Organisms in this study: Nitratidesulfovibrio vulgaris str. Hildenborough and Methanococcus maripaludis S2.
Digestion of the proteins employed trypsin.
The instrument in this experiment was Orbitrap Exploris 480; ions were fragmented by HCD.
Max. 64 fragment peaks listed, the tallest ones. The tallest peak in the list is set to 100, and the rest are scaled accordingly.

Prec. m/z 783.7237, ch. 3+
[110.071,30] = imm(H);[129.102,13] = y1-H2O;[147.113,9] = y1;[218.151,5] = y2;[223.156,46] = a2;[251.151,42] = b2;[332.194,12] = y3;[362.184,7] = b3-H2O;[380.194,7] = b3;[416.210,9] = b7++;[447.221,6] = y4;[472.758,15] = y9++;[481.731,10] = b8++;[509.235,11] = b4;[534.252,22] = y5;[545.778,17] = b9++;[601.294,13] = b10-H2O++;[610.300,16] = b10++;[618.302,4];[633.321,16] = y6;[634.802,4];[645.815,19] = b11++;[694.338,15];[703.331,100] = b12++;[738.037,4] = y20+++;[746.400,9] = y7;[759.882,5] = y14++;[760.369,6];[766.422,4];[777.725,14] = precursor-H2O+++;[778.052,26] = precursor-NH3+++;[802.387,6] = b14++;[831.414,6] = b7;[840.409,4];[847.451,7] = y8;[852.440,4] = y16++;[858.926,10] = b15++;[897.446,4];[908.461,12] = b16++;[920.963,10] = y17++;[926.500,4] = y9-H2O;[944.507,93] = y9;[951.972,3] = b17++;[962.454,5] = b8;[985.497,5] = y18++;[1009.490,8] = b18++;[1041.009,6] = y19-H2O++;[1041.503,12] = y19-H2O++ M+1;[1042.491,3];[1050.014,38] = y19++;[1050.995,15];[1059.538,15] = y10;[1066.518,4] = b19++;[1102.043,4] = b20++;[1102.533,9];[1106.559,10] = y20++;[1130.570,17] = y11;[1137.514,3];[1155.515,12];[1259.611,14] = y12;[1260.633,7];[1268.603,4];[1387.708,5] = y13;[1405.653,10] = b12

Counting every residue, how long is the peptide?
21 residues long.

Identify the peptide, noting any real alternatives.
HIEEHGKMKEADPTLVSDNAK
Posterior probability: 99%